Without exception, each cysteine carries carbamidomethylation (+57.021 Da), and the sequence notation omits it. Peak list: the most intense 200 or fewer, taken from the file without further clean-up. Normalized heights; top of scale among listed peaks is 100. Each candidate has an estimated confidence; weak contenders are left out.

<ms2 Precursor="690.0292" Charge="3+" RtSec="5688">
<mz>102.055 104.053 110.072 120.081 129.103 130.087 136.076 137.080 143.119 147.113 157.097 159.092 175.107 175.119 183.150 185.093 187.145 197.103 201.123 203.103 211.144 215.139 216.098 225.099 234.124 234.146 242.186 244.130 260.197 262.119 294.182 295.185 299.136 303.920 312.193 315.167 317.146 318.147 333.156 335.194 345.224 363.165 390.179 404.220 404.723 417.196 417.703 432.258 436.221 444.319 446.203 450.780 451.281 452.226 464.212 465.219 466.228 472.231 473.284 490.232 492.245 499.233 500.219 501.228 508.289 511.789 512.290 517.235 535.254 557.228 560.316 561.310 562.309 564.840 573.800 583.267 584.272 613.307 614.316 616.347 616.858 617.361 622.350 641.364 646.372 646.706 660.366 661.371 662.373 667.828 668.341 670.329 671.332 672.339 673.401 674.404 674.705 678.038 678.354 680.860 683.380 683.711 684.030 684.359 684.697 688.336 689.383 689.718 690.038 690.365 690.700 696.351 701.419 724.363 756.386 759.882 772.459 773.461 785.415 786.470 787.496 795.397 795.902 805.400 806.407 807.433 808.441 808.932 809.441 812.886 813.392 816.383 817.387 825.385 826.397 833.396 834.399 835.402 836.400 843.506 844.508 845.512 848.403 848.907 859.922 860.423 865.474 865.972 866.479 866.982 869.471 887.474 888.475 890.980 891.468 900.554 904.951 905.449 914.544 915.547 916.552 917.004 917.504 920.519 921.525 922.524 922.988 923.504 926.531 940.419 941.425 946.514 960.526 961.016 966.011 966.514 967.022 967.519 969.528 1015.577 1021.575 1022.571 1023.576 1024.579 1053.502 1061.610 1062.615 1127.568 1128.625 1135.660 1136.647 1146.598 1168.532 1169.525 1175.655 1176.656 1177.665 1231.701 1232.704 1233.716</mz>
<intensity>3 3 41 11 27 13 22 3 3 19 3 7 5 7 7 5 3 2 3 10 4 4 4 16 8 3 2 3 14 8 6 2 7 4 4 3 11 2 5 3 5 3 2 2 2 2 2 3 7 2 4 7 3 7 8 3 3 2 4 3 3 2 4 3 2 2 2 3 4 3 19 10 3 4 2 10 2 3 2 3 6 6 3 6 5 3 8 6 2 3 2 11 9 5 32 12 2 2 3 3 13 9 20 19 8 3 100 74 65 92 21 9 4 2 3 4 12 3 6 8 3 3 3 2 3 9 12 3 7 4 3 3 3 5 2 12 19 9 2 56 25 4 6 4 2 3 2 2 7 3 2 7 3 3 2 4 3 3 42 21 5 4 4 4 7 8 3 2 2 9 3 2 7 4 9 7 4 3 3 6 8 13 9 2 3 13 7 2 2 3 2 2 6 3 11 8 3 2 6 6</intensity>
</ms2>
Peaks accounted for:
ion	m/z
Imm-E	102.055
Imm-M	104.053
Imm-H	110.072
y_1-H2O+	129.103
y_1-NH3+	130.087
y_1+	147.113
y_3++	187.145
a_2+	197.103
b_2+	225.099
y_2-H2O+	242.186
y_2+	260.197
int SNL	315.167
y_4+	444.319
y_8++	450.780
y_8++ isotope	451.281
b_4+	452.226
y_9++	508.289
y_10++	564.840
b_5+	583.267
b_5+ isotope	584.272
y_11++	622.350
y_12-NH3++	678.354
prec-H2O+++	684.030
prec-H2O+++ isotope	684.359
prec-H2O+++ 2nd isotope	684.697
b_6+	696.351
y_6+	701.419
y_7+	772.459
y_7+ isotope	773.461
y_14++	808.932
b_14++	812.886
b_14++ isotope	813.392
b_15++	848.403
b_15++ isotope	848.907
y_15++	865.474
y_15++ isotope	865.972
y_8+	900.554
b_16++	904.951
b_16++ isotope	905.449
b_8+	940.419
b_8+ isotope	941.425
y_17++	966.011
y_17++ isotope	966.514
y_17++ 2nd isotope	967.022
y_17++ 3rd isotope	967.519
y_9+	1015.577
b_9+	1053.502
b_10+	1168.532
b_10+ isotope	1169.525
Best hit: HSNLMLEDLDKAQEAILK, probability 99%
Mods: none
Explained intensity: 22%
Backbone bonds with an ion: 16 of 17
Organism: Mus musculus
Residues the ladder does not order: Q13-E14
Probably mixed in: TTNFAGILSQGLR [z=2] - y_1+ 175.119, b_2+ 203.103, b_3+ 317.146, y_3+ 345.224, b_4+ 464.212, y_4+ 473.284, b_5+ 535.254, y_5+ 560.316, y_6+ 673.401, y_8+ 843.506, y_9+ 914.544, y_10+ 1061.610, y_11+ 1175.655

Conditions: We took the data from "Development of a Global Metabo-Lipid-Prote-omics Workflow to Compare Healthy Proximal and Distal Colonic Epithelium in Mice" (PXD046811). Sampled organism(s): Mus musculus. Sample conditions: genotype: wild type; health: healthy. Digestion of the proteins employed trypsin. Which instrument and fragmentation? Q Exactive HF-X and HCD.